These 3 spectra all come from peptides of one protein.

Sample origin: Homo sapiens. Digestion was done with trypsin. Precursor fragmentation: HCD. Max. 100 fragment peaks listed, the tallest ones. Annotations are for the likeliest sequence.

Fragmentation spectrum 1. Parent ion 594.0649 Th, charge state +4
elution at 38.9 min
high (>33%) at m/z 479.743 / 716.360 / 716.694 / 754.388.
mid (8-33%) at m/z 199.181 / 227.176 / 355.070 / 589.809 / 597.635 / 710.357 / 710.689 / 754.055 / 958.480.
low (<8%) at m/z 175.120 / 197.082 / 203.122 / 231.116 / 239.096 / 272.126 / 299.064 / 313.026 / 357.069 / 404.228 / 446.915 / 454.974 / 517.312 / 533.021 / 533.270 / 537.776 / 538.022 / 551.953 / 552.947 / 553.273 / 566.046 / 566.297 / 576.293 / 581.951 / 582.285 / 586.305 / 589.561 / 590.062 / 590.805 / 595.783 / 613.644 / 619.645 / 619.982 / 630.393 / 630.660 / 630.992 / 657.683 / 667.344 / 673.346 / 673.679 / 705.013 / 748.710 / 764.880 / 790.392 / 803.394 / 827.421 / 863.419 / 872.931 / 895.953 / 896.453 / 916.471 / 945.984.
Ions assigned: y1 at 175.120; y3 at 404.228; y4 at 517.312; y5 at 630.393; y11+++ at 446.915; y14++ at 827.421; y14+++ at 551.953; y15++ at 895.953; y15+++ at 597.635; y16+++ at 630.660; y17+++ at 673.346; y18+++ at 716.360; y19+++ at 754.055; b2 at 227.176; b13++ at 764.880; b14+++ at 552.947; b15+++ at 581.951; b16+++ at 619.645; y13-NH3++ at 790.392; b15-H2O++ at 863.419; a2 at 199.181; precursor-H2O++++ at 589.561; precursor-NH3++++ at 589.809; b15+++ iso1 at 582.285; precursor-NH3++++ iso1 at 590.062; b16+++ iso1 at 619.982; y16+++ iso1 at 630.992; y17+++ iso1 at 673.679; y18+++ iso1 at 716.694; y19+++ iso1 at 754.388; y15++ iso1 at 896.453
Peptide call: LLEQVHGEEERAHQSILTQR
ID confidence: 0.99

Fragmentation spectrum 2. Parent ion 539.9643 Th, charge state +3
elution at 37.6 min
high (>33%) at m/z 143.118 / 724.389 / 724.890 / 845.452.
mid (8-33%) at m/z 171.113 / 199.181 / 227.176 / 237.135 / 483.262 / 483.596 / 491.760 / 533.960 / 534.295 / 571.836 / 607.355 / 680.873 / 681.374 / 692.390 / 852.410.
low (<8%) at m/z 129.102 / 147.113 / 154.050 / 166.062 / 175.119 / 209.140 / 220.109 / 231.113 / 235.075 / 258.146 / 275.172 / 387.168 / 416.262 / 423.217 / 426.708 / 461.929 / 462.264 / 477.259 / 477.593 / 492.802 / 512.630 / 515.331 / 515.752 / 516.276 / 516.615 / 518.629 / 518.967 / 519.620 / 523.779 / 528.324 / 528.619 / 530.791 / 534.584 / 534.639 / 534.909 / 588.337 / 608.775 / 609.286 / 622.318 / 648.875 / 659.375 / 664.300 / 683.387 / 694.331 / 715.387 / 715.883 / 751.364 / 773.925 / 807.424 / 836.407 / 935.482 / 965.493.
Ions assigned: y1 at 175.119; y3 at 416.262; y4 at 515.331; y8++ at 492.802; y9++ at 528.324; y10++ at 571.836; y11++ at 607.355; y12++ at 680.873; y13++ at 724.389; y13+++ at 483.262; y14++ at 773.925; b2 at 171.113; b3 at 258.146; y12-CH4SO++ at 648.875; y13-CH4SO++ at 692.390; y13-H2O++ at 715.387; y13-NH3++ at 715.883; b4-H2O at 387.168; a2 at 143.118; precursor-CH4SO+++ at 518.629; precursor-H2O+++ at 533.960; y13+++ iso1 at 483.596; precursor-CH4SO+++ iso1 at 518.967; precursor-H2O+++ iso1 at 534.295; y12++ iso1 at 681.374; y13++ iso1 at 724.890
Peptide call: AVSM(ox)ASAARELVIQR
ID confidence: 0.99

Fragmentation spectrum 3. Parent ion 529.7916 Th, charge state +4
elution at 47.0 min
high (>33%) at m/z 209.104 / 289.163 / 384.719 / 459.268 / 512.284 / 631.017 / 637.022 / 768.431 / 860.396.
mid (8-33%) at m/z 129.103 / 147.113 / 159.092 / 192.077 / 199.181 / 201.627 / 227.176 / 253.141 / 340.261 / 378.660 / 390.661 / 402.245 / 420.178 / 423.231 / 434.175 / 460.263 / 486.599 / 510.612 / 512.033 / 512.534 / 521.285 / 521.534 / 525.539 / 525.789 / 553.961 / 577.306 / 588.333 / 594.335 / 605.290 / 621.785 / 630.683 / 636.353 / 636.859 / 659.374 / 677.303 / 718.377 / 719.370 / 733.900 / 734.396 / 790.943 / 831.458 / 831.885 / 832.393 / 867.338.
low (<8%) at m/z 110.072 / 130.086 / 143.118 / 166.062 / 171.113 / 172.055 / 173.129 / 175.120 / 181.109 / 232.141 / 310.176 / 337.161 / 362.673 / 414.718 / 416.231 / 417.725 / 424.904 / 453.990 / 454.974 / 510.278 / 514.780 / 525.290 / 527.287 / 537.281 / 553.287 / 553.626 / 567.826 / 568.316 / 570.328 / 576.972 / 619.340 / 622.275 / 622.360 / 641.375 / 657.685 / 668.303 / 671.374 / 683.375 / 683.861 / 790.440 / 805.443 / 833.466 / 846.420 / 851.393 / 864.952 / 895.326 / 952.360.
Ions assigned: y1 at 147.113; y5 at 588.333; y6 at 659.374; y7++ at 423.231; y10++ at 619.340; y11++ at 683.375; y12++ at 733.900; y13++ at 790.440; y17++++ at 512.033; b2 at 209.104; b3 at 337.161; b5 at 537.281; b10++ at 567.826; b11++ at 636.353; b12+++ at 486.599; b13+++ at 510.278; b14+++ at 553.287; b15++ at 864.952; b15+++ at 576.972; y1-H2O at 129.103; y1-NH3 at 130.086; y5-H2O at 570.328; y7-NH3++ at 414.718; a2 at 181.109; precursor-H2O++++ at 525.290; precursor-NH3++++ at 525.539; imm(H) at 110.072; imm(W) at 159.092; b13+++ iso1 at 510.612; y17++++ iso1 at 512.284; y17++++ iso2 at 512.534; precursor-NH3++++ iso1 at 525.789; b11++ iso1 at 636.859; y12++ iso1 at 734.396; y13++ iso1 at 790.943
Peptide call: AHQSILTQRVHWAEALQK
ID confidence: 0.99

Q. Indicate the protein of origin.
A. B box and SPRY domain-containing protein (BSPRY, Q5W0U4).

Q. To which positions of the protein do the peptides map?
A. AVSMASAARELVIQR (99-113), LLEQVHGEEERAHQSILTQR (128-147), AHQSILTQRVHWAEALQK (139-156).

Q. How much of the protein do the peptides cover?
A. Residue count: 44 covered of 402 total (11%).